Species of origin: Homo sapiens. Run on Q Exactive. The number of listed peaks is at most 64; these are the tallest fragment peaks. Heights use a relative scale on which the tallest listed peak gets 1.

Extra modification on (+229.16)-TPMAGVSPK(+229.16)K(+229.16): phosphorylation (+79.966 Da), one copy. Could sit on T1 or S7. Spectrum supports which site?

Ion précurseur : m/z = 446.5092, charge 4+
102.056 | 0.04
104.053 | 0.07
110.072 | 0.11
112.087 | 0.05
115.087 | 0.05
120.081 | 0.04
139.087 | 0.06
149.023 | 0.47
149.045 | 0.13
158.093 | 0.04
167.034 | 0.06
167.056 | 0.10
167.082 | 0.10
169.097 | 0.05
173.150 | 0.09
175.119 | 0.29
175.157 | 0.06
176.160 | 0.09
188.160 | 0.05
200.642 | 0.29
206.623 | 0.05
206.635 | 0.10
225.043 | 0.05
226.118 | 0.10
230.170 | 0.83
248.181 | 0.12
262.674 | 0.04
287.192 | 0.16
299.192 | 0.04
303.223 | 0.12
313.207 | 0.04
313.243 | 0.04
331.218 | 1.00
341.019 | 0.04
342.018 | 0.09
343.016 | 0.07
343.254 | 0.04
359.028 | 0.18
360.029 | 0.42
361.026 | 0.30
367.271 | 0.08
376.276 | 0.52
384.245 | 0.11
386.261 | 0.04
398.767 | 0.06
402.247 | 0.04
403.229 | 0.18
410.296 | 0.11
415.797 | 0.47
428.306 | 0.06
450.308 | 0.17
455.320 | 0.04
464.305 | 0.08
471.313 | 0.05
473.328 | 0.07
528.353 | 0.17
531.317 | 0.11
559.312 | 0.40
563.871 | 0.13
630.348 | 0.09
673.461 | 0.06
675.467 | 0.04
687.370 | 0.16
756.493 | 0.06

The signal assigned to b1 at 331.218, b3 at 559.312 and b5 at 687.370 is compatible with S7 and not with T1. The modified residue is S7: (+229.16)-TPMAGVS(+79.97)PK(+229.16)K(+229.16).

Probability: 0.99
Peak labels: y1 at 376.276, y2^2 at 367.271, y3^2 at 415.797, b1 at 331.218, b3 at 559.312, b4 at 630.348, b5 at 687.370, y4-98^2 at 450.308, y6-98^2 at 528.353, y7-98^2 at 563.871, a1 at 303.223, a3 at 531.317, immonium M at 104.053, cleaved tag at 230.170